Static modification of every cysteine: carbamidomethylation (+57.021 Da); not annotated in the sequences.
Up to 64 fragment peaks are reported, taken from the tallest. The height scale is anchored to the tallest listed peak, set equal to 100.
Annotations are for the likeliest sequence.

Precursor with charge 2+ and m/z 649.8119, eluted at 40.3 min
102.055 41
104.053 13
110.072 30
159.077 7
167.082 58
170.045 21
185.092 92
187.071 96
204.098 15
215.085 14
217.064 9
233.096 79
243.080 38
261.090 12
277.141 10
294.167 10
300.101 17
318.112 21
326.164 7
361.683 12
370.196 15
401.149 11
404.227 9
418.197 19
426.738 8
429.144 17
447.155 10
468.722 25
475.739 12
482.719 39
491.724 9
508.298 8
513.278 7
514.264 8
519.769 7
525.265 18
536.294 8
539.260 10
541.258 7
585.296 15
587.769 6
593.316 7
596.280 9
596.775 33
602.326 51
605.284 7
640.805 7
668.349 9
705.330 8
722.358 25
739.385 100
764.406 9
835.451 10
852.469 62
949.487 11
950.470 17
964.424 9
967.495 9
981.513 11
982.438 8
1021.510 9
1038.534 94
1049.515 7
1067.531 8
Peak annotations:
y2	204.098
y5	602.326
y6	739.385
y6++	370.196
y7	852.469
y7++	426.738
y8	981.513
y9	1038.534
y9++	519.769
y10++	585.296
b2	261.090
b3	318.112
b4	447.155
b8	982.438
b8++	491.724
b10++	605.284
y2-NH3	187.071
y6-NH3	722.358
y6-NH3++	361.683
y9-NH3	1021.510
b2-H2O	243.080
b3-H2O	300.101
b4-H2O	429.144
b7-H2O++	418.197
b8-H2O	964.424
b8-H2O++	482.719
b9-H2O++	539.260
b10-H2O++	596.280
b10-NH3++	596.775
a1	102.055
a2	233.096
prec-H2O++	640.805
HR internal	294.167
RELN internal	513.278
EIHR internal	536.294
Imm-M	104.053
Imm-H	110.072
Match: EMGEIHRELNA - very high, 99%
Modifications: none | Error: +0.6 ppm | Backbone bonds with an ion: 9 of 10 | Residues whose order the peaks leave open: R7-E8

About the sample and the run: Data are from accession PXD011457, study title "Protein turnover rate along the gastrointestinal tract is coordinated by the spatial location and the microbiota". Source species: Mus musculus. Conditions of this sample: fraction: SAX fraction pH 11. Digestion protease: trypsin. The fragmentation method was HCD.